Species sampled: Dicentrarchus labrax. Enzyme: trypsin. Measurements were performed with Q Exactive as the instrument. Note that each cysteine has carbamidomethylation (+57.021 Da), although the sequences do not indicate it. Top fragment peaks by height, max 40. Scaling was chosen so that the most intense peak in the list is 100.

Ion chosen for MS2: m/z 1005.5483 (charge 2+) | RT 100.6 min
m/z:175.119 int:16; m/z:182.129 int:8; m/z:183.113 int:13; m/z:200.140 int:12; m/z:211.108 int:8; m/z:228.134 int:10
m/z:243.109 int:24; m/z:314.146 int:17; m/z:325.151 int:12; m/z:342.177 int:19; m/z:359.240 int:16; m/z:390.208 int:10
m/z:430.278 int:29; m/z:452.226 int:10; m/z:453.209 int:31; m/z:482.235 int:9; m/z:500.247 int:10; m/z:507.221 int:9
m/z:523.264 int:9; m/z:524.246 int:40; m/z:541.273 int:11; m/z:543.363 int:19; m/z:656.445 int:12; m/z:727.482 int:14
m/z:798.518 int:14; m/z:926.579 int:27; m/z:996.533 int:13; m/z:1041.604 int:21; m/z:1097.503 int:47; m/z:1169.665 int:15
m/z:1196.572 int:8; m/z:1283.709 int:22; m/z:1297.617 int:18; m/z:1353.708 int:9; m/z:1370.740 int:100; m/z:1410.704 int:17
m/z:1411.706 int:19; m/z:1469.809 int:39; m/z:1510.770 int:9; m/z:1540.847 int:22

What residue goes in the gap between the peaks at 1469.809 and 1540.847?
Gap: 71.038 | Match: alanine (A) | Residue mass: 71.037

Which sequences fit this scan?
QVNQAVSNQDQAALLAALR
ID confidence: 0.90

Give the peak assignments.
175.119 → y1
200.140 → a2
211.108 → b2-NH3
228.134 → b2
243.109 → int. NQ
314.146 → int. NQA
325.151 → b3-NH3
342.177 → b3
359.240 → y3
430.278 → y4
452.226 → b4-H2O
453.209 → b4-NH3
523.264 → b5-H2O
524.246 → b5-NH3
541.273 → b5
543.363 → y5
656.445 → y6
727.482 → y7
798.518 → y8
926.579 → y9
996.533 → parent-H2O++
1041.604 → y10
1169.665 → y11
1283.709 → y12
1353.708 → y13-NH3
1370.740 → y13
1469.809 → y14
1540.847 → y15

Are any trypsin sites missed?
No, none.

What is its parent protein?
IQ motif containing GTPase activating protein 2 (iqgap2, A0A8C4IQQ0), residues 309 to 327.